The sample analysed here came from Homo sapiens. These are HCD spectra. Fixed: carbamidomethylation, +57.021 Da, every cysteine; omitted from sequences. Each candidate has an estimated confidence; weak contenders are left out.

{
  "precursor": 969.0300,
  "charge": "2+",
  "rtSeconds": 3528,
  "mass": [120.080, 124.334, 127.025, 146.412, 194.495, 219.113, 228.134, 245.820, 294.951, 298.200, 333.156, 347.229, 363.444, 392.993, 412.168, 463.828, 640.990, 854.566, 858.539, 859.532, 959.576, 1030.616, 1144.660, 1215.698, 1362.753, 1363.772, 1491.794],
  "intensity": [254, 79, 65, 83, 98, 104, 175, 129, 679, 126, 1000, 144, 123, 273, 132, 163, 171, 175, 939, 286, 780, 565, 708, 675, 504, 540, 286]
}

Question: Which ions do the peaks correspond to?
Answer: y3 at 347.229, y8 at 858.539, y9 at 959.576, y10 at 1030.616, y11 at 1144.660, y12 at 1215.698, y13 at 1362.753, y14 at 1491.794, b2 at 219.113, b3 at 333.156, int. NL at 228.134, immonium F at 120.080

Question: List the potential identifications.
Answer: FANLEFANATPLSTLSLK (high, 90%)

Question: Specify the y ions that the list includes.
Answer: y3, y8, y9, y10, y11, y12, y13 and y14.

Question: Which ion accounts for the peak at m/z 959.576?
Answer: The peak at m/z 959.576 is y9: the last 9 residues (TPLSTLSLK), charge 1+.

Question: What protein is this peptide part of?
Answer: Lysine-specific histone demethylase 1A (KDM1A, O60341), residues 533 to 550.